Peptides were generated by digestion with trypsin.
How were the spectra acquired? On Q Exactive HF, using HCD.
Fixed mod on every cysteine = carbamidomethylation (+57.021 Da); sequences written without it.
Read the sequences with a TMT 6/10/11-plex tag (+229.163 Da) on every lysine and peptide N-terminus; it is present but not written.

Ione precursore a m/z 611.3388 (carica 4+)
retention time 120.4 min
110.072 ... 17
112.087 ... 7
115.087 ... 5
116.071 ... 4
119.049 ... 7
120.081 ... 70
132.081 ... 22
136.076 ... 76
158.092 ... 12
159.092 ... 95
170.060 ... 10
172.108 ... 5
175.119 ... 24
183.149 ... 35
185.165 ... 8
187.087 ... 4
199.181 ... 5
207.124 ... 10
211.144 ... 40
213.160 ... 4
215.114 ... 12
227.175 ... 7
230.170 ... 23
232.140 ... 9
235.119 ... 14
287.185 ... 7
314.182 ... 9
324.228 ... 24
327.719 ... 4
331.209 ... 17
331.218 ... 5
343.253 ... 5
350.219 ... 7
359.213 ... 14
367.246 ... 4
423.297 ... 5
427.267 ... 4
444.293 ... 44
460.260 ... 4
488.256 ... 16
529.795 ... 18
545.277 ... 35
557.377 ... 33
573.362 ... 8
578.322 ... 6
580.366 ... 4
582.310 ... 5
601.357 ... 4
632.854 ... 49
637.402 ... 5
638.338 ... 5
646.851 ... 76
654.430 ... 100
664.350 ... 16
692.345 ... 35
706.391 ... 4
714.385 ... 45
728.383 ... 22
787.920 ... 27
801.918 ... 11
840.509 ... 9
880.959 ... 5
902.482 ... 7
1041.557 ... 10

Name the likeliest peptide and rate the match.
EEGFPIRPHYFWPLLVGR
Conf.: high, 99%
Could also be: none close

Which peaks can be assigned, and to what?
110.072 imm(H)
112.087 imm(R-17)
120.081 imm(F)
136.076 imm(Y)
158.092 y1-17
159.092 imm(W)
175.119 y1
183.149 int(PI-28)
185.165 int(LV-28)
199.181 int(LL-28)
207.124 int(PH-28)
211.144 int(PI)
213.160 int(LV)
215.114 y2-17
227.175 int(LL)
230.170 cleaved tag
232.140 y2
235.119 int(PH)
314.182 y3-17
324.228 int(PLL)
327.719 y6(2+)
331.209 y3
331.218 a1
359.213 b1
367.246 int(PIR)
423.297 int(PLLV)
427.267 y4-17
444.293 y4
460.260 a2
488.256 b2
529.795 b7(2+)
545.277 b3
557.377 y5
578.322 b8(2+)
601.357 int(PIRPH)
637.402 y6-17
638.338 b9-17(2+)
646.851 b9(2+)
654.430 y6
664.350 a4
692.345 b4
728.383 b10(2+)
801.918 b11(2+)
840.509 y7
902.482 b6
1041.557 b7-17

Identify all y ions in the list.
y1, y2, y3, y4, y5, y6 and y7.

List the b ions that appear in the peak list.
b1, b2, b3, b4, b6, b7, b8, b9, b10 and b11.

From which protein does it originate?
Leucine-rich PPR motif-containing protein, mitochondrial (LRPPRC, P42704), residues 432 to 449.